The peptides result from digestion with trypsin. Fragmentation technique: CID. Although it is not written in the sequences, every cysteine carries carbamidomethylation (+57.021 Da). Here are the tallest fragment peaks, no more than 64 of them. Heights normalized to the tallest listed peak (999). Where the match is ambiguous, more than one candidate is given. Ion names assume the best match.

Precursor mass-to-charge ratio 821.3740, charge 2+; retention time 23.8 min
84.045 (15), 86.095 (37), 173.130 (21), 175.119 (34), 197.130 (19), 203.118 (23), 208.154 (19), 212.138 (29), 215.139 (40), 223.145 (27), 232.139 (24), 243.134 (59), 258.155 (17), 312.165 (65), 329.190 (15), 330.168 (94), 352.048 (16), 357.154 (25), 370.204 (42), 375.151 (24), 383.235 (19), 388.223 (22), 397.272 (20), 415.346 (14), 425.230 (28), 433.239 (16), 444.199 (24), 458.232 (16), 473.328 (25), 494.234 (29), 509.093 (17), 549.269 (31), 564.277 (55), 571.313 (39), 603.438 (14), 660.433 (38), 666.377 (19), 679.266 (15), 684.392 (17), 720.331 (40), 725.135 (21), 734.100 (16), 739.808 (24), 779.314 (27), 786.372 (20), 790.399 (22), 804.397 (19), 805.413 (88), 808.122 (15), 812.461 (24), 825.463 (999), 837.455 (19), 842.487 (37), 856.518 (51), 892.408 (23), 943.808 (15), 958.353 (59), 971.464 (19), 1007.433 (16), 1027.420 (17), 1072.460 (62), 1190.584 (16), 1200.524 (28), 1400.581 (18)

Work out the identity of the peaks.
175.12,y1+
232.14,y2+
549.27,y5+
958.35,y8+
243.13,b2+
330.17,b3+
571.31,b5+
684.39,b6+
666.38,b6-H2O+
215.14,a2+
84.05,E-H2O immonium
86.10,L/I immonium

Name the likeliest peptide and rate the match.
IESIQLM[Oxidation]M[Oxidation]DSETGR (prob. 0.99)

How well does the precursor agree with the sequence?
A theoretical m/z of 821.3766 puts the error at -3.1 ppm.